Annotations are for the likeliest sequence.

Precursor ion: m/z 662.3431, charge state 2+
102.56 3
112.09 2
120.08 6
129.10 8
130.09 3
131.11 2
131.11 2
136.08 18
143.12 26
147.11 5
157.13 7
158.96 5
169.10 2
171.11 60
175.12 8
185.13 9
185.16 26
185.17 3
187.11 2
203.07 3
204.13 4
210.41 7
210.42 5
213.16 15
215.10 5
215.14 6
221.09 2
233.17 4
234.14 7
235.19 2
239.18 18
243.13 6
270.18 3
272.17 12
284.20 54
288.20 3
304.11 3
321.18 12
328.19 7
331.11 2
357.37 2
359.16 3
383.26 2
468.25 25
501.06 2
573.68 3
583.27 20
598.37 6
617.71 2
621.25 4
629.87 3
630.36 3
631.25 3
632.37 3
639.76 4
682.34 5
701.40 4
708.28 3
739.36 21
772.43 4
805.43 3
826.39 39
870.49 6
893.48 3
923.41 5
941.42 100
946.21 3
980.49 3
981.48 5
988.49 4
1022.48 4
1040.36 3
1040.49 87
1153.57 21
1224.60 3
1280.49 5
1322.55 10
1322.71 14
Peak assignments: 147.11 (y1); 234.14 (y2); 321.18 (y3); 468.25 (y4); 583.27 (y5); 682.34 (y6); 739.36 (y7); 826.39 (y8); 941.42 (y9); 1040.49 (y10); 1153.57 (y11); 171.11 (b2); 284.20 (b3); 383.26 (b4); 129.10 (y1-H2O); 130.09 (y1-NH3); 923.41 (y9-H2O); 1022.48 (y10-H2O); 143.12 (a2); 157.13 (internal AI-CO); 185.13 (internal AI); 185.16 (internal IV-CO); 187.11 (internal VD-CO); 203.07 (internal DS); 213.16 (internal IV); 215.10 (internal VD); 328.19 (internal IVD); 359.16 (internal VDSG); 120.08 (Imm-F)
Peptide call: VAIVDSGVDFSSK
Est. probability: 99%
Alternative assignments: none in contention
Molecular formula: C58H94N14O21 | Calculated monoisotopic mass: 1322.6718 Da | Mass error: -0.1 ppm | Bond coverage: 11 of 12 | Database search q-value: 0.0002 | Protein's organism: Candidatus Nitrosocaldus | Precursor neutral mass: 1322.672 Da

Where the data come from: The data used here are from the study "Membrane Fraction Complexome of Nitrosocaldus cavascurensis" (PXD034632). The material is from Candidatus Nitrosocaldus cavascurensis. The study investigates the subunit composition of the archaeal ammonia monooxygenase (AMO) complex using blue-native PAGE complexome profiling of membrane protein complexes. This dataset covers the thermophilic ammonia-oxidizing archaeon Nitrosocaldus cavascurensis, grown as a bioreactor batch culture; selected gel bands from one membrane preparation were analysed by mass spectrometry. Experimental condition: material: cell membrane fraction; medium: freshwater medium with 1 mM ammonium chloride and 1 mM pyruvate; setting: bioreactor batch culture at 68 °C, pH 7.0; extract: n-dodecyl-beta-D-maltoside solubilized membrane proteins, blue-native PAGE gel bands. The proteins had been digested by trypsin. Data were collected on Q Exactive HF. Fragment m/z values are singly charged equivalents where a charge could be assigned, and as recorded otherwise.